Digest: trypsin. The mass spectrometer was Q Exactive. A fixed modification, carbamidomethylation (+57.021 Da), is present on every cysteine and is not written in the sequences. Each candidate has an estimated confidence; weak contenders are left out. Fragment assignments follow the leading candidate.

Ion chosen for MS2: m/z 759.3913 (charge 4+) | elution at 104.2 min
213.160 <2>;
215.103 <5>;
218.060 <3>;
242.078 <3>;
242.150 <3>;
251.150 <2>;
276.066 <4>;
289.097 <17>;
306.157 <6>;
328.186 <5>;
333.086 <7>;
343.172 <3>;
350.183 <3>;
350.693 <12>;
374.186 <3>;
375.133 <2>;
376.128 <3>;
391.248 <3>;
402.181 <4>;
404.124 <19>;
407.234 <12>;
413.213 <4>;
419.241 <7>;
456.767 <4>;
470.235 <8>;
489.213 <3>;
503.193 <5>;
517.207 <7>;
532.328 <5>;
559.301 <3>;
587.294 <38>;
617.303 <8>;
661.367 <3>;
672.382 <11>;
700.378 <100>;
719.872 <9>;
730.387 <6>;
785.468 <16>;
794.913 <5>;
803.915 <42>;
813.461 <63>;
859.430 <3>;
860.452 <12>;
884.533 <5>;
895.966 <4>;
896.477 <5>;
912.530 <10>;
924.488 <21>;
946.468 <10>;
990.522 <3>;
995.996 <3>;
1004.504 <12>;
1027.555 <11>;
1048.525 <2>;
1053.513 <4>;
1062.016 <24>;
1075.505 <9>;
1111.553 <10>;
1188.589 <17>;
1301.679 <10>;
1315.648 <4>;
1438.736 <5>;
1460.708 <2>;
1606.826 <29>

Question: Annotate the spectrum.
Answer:
213.160 int(IV)
215.103 int(VD)
218.060 int(CG)
242.150 int(GAI)
251.150 int(HL)
276.066 int(DC)
289.097 int(CGA)
306.157 int(PAH)
328.186 int(IVD)
333.086 int(DCG)
343.172 b3
350.693 b6^2
375.133 int(VDC)
402.181 int(CGAI)
404.124 int(DCGA)
407.234 b7^2
413.213 y3
419.241 int(IPAH)
456.767 b8^2
470.235 y4
559.301 a5
587.294 b5
617.303 y5
661.367 int(PAHLLE)
672.382 a6
700.378 b6
719.872 y12^2
730.387 y6
785.468 a7
794.913 y14-18^2
803.915 y14^2
813.461 b7
859.430 y7
860.452 y15^2
884.533 a8
895.966 y16^2
912.530 b8
924.488 y17^2
946.468 y8
995.996 y18-17^2
1004.504 y18^2
1027.555 b9
1053.513 y19-17^2
1062.016 y19^2
1075.505 y9
1111.553 y20^2
1188.589 y10
1301.679 y11
1315.648 b12
1438.736 y12
1606.826 y14

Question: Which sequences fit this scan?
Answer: RDAPFLIVDCGAIPAHLLESELFGHEK
Confidence in the match: 99%